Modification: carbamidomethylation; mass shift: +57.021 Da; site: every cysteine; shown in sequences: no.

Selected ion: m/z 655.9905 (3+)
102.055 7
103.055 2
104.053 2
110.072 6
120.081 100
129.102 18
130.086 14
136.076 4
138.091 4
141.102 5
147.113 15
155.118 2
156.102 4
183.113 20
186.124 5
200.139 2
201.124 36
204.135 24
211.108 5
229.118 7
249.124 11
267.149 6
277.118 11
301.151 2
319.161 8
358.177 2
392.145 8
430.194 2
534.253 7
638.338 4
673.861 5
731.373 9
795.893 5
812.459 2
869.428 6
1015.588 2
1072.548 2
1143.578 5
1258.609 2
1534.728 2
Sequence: EVFEDAMEIRLVSQDGK - 0.99
Formula: C84H136N22O30S
Intensity explained: 83%
Taxon: Mus musculus
Observed mass: 1964.950 Da
Assignments:
ion	m/z
F immonium	120.081
a2	201.124
y2	204.135
y1-H2O	129.102
y1	147.113
y1-NH3	130.086
internal FE	277.118
internal FE-CO	249.124
y13^2	731.373
internal FED	392.145
y3	319.161
a1	102.055
b2	229.118
y5	534.253
y15^2	869.428
y2-H2O	186.124
y14^2	795.893
b2-H2O	211.108
y12^2	673.861
y11^2	638.338
y3-H2O	301.151
b3-H2O	358.177
y9	1015.588
M immonium	104.053
y4-NH3	430.194

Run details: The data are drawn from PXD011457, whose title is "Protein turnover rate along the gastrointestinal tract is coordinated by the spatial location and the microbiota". The sample was obtained from Mus musculus. The sample: fraction: SAX fraction pH 3. Digestion protease: trypsin. The technique used to fragment the peptides was HCD.